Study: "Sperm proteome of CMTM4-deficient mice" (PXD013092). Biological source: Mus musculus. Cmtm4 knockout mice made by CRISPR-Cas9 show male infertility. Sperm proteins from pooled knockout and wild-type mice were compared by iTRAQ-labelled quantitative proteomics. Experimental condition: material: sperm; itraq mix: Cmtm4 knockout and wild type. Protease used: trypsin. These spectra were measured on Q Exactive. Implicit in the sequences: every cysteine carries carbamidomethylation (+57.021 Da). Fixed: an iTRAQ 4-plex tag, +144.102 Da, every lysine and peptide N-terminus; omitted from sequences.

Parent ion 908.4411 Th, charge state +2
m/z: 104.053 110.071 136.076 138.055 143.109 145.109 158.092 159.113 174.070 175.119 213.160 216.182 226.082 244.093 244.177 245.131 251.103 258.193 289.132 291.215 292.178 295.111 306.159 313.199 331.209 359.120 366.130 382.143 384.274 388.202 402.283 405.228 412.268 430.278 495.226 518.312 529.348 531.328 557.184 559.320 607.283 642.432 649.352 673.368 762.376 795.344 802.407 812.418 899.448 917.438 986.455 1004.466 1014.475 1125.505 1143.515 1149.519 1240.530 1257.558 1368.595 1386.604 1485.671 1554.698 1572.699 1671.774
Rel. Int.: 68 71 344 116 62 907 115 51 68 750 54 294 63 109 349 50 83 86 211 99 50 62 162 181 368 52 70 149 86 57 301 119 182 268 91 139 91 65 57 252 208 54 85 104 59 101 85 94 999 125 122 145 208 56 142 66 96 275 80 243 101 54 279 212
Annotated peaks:
  175.119 y1 +R
  306.159 y2 +M
  405.228 y3 +V
  518.312 y4 +L
  649.352 y5 +M
  812.418 y6 +Y
  899.448 y7 +S
  1014.475 y8 +D
  1143.515 y9 +E
  1257.558 y10 +N
  1386.604 y11 +E
  1485.671 y12 +V
  1572.699 y13 +S
  244.177 b1 +V
  331.209 b2 +S
  430.278 b3 +V
  559.320 b4 +E
  673.368 b5 +N
  802.407 b6 +E
  917.438 b7 +D
  1004.466 b8 +S
  158.092 y1-17
  289.132 y2-17
  388.202 y3-17
  1125.505 y9-18
  1240.530 y10-17
  1368.595 y11-18
  1554.698 y13-18
  313.199 b2-18
  412.268 b3-18
  986.455 b8-18
  1149.519 b9-18
  216.182 a1
  402.283 a3
  531.328 a4
  213.160 int. LV
  226.082 int. EN-18
  244.093 int. EN
  245.131 int. ML
  251.103 int. SY
  295.111 int. YM
  359.120 int. NED
  366.130 int. DSY
  382.143 int. SYM
  495.226 int. SYML
  104.053 immonium M
  136.076 immonium Y
  145.109 tag ion
Candidate sequences:
1) VSVENEDSYMLVMR | 99%
Mass error: +0.7 ppm | Bond coverage: 13 of 13 | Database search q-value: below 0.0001 | Organism: Mus musculus | Measured neutral mass: 1814.868 Da | Order not shown by the fragments: none